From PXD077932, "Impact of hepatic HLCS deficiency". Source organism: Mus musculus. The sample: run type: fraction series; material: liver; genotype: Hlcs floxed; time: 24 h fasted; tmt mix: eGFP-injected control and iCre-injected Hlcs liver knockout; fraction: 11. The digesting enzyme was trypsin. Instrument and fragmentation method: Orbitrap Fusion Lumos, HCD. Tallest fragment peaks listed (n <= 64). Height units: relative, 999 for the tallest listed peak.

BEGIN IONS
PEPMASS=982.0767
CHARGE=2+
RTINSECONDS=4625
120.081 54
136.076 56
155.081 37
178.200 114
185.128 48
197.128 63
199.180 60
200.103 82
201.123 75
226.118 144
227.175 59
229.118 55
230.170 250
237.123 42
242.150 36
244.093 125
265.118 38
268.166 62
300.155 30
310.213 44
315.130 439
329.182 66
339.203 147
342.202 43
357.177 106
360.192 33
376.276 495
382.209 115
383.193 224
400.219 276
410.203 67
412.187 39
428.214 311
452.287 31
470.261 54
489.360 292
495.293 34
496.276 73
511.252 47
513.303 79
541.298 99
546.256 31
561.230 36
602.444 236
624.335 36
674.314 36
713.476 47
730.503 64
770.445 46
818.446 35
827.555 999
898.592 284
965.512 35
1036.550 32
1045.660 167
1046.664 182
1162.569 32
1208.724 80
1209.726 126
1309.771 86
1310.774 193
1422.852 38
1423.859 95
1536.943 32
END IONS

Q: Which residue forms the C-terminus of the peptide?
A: Lysine, i.e. K.

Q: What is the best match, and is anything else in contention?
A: AGADIIITYFAPQLLK[TMT6plex] [near certain, 99%]

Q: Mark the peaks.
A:
376.276  y1
489.360  y2
602.444  y3
730.503  y4
827.555  y5
898.592  y6
1045.660  y7
1208.724  y8
1309.771  y9
1422.852  y10
200.103  b3
315.130  b4
428.214  b5
541.298  b6
713.476  y4-17
410.203  b5-18
400.219  a5
513.303  a6
199.180  internal II-28
201.123  internal DI-28
226.118  internal PQ
227.175  internal II
229.118  internal DI
237.123  internal TY-28
242.150  internal QL
244.093  internal GAD
265.118  internal TY
300.155  internal ADI
339.203  internal PQL
342.202  internal DII
357.177  internal GADI
412.187  internal TYF
452.287  internal PQLL
120.081  immonium F
136.076  immonium Y
230.170  tag ion
1046.664  y7 M+1

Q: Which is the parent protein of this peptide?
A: Delta-aminolevulinic acid dehydratase (Alad, P10518), residues 310 to 325.

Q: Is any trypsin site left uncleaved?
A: No, none.

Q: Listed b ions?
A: b3, b4, b5 and b6.